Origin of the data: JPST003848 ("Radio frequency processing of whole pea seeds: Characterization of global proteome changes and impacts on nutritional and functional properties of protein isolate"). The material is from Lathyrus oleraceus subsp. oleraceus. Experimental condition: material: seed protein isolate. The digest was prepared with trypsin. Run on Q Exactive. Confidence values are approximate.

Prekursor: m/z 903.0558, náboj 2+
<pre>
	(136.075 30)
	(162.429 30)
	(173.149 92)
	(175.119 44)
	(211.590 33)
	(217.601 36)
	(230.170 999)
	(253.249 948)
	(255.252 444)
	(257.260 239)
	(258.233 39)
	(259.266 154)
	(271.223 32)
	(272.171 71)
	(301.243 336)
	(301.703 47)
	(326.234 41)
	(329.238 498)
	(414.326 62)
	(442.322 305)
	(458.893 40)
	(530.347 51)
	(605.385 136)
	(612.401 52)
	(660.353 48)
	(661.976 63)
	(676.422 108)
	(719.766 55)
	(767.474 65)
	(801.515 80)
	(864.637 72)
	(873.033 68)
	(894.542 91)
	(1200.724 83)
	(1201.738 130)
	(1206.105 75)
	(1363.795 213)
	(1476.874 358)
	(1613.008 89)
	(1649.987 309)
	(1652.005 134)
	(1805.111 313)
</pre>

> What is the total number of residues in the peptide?
The peptide is 12 residues long.

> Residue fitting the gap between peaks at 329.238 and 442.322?
Taking the difference yields 113.084, in agreement with leucine or isoleucine (L/I), residue mass 113.084.

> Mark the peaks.
136.075: imm(Y), 175.119: y1, 230.170: whole tag, 272.171: y2, 301.243: a1, 329.238: b1, 414.326: a2, 442.322: b2, 530.347: internal TAK[TMT6plex], 605.385: b3, 612.401: y3-NH3, 676.422: b4, 767.474: b10++, 801.515: y5, 894.542: parent-NH3++, 1200.724: y9, 1363.795: y10, 1476.874: y11, 1805.111: parent

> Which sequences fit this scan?
[TMT6plex]-VIYASQLTAK[TMT6plex]PR 0.99

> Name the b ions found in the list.
b1, b2, b3, b4 and b10.